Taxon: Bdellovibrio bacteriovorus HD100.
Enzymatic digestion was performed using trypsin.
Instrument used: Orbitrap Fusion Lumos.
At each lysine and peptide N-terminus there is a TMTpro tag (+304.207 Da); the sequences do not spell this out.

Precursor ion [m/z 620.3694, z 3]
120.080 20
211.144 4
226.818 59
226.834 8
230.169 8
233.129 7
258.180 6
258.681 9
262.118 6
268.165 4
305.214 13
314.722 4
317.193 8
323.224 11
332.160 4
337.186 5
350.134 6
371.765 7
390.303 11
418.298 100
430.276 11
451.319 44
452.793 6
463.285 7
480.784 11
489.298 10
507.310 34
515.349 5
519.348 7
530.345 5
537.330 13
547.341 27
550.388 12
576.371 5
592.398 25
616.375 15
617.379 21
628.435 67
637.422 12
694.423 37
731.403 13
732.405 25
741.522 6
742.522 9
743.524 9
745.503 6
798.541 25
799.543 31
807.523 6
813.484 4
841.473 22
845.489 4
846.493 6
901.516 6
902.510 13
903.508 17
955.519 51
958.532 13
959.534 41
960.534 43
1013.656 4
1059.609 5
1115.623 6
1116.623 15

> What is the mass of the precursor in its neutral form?
From (m/z − 1.00728) × 3 we get 1858.086 Da.

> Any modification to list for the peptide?
No modifications to list.

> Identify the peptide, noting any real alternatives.
LEFFNPLGSVK - 0.99

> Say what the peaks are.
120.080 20 immonium F
211.144 4 none
226.818 59 none
226.834 8 none
230.169 8 none
233.129 7 none
258.180 6 none
258.681 9 none
262.118 6 none
268.165 4 int. PLG
305.214 13 cleaved tag
314.722 4 none
317.193 8 none
323.224 11 none
332.160 4 none
337.186 5 none
350.134 6 none
371.765 7 none
390.303 11 a1
418.298 100 b1
430.276 11 none
451.319 44 y1
452.793 6 y6^2
463.285 7 none
480.784 11 none
489.298 10 none
507.310 34 none
515.349 5 none
519.348 7 a2
530.345 5 none
537.330 13 none
547.341 27 b2
550.388 12 y2
576.371 5 none
592.398 25 none
616.375 15 none
617.379 21 none
628.435 67 none
637.422 12 y3
694.423 37 none
731.403 13 none
732.405 25 none
741.522 6 none
742.522 9 none
743.524 9 none
745.503 6 none
798.541 25 none
799.543 31 none
807.523 6 y5
813.484 4 a4
841.473 22 b4
845.489 4 none
846.493 6 none
901.516 6 none
902.510 13 none
903.508 17 none
955.519 51 b5
958.532 13 none
959.534 41 none
960.534 43 none
1013.656 4 none
1059.609 5 none
1115.623 6 none
1116.623 15 none

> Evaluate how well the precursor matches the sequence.
The calculated m/z equals 620.3689; accordingly, the error equals +0.8 ppm.

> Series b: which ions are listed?
b1, b2, b4 and b5.

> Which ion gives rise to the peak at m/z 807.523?
The signal at m/z 807.523 corresponds to y5, namely the last 5 residues (LGSVK), charge 1+.

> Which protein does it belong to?
cysteine synthase (Bd1710, Q6MMC6), residues 34 to 44.